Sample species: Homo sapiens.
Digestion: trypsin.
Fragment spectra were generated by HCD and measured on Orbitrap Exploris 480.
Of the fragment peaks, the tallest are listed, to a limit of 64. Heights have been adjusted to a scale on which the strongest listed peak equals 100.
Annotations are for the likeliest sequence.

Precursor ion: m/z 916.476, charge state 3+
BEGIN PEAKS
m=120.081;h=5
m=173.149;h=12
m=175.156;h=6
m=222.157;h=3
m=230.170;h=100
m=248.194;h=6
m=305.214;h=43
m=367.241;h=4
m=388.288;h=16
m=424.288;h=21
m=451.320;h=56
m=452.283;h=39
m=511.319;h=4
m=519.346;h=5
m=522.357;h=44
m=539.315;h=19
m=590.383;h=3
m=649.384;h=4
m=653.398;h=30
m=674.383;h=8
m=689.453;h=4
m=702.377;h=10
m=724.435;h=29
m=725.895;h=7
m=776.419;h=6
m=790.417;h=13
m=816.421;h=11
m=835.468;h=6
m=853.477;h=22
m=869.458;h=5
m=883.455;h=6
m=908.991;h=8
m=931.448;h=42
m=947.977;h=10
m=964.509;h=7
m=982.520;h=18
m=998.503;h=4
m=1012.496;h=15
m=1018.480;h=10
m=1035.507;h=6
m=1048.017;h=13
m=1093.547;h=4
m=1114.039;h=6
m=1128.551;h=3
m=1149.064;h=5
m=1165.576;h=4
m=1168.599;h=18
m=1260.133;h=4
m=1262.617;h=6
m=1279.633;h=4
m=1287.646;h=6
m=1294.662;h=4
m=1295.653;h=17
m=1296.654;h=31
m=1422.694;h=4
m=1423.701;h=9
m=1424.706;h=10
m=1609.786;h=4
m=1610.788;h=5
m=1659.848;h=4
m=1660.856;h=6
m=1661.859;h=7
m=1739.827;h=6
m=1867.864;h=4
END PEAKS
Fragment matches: 451.320: y1+ +K[TMTpro], 522.357: y2+ +A, 653.398: y3+ +M, 724.435: y4+ +A, 853.477: y5+ +E, 982.520: y6+ +E, 1168.599: y7+ +W, 908.991: y10++ +SK[TMTpro]E, 452.283: b1+ +[TMTpro]-F, 539.315: b2+ +S, 702.377: b3+ +Y, 816.421: b4+ +N, 931.448: b5+ +D, 1018.480: b6+ +S, 725.895: b7++ +K[TMTpro], 790.417: b8++ +E, 883.455: b9++ +W, 947.977: b10++ +E, 1012.496: b11++ +E, 1048.017: b12++ +A, 1149.064: b14++ +MA, 835.468: y5-H2O+, 964.509: y6-H2O+, 1279.633: y8-H2O+, 424.288: a1+, 511.319: a2+, 674.383: a3+, 649.384: int. SK[TMTpro]E, 120.081: imm(F), 305.214: whole tag
Plausible peptides: {"[TMTpro]-FSYNDSK[TMTpro]EWEEAMAK[TMTpro]": 0.99}
Formula: C105[13C]21H190N22[15N]6O37S
Protein match: LIM domain only protein 7 (LMO7, Q8WWI1)
Organism: Homo sapiens